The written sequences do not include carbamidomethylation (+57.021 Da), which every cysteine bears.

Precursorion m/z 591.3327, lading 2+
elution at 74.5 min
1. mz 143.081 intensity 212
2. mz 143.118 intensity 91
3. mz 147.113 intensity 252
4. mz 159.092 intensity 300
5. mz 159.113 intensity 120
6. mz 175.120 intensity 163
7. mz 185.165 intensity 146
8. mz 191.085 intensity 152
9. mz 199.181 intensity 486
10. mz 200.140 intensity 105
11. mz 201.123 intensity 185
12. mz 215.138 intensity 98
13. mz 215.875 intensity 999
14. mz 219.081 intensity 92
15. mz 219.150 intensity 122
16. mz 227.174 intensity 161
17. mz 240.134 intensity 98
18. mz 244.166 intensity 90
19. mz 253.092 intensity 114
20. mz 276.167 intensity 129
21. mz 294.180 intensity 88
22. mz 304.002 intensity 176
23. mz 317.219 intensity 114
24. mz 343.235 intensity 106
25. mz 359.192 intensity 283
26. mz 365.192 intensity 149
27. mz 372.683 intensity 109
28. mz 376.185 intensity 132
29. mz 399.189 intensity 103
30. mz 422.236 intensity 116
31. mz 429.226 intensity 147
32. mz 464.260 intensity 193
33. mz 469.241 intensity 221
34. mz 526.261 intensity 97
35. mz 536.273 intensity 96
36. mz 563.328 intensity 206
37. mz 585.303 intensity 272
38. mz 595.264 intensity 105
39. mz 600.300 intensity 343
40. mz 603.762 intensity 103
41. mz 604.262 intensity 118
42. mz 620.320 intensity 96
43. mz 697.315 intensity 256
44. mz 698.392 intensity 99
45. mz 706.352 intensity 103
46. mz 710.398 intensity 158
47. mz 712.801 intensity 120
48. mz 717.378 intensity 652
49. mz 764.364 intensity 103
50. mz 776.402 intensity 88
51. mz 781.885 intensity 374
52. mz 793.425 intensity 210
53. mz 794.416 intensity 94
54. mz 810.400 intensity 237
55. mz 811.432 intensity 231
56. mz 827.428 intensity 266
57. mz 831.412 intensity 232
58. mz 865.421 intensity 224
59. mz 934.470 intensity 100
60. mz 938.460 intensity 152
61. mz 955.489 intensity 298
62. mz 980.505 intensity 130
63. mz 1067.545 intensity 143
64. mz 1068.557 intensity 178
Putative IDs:
- ILQELYQFK [very strong, 99%]
Modified residues: none
Precursor mass error: +1.4 ppm
Intensity explained: 24%
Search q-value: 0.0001
Source protein: Chromosome 20 C5orf22 homolog (C20H5orf22, A0AAA9T723)
Position in protein: 274-282
Protein's organism: Bos taurus
Order not shown by the fragments: none
Interpreted peaks: 147.113: y1, 199.181: a2, 227.174: b2, 294.180: y2, 422.236: y3, 469.241: y7-H2O²⁺, 585.303: y4, 698.392: y5, 810.400: y6-NH3, 827.428: y6, 938.460: y7-NH3, 955.489: y7, 1068.557: y8

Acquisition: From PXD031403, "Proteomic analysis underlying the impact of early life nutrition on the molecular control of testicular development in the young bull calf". Sample source (organism): Bos taurus. Conditions of this sample: material: testes parenchyma. The peptides come from proteins digested with trypsin. Instrument = Q Exactive; fragmentation = HCD.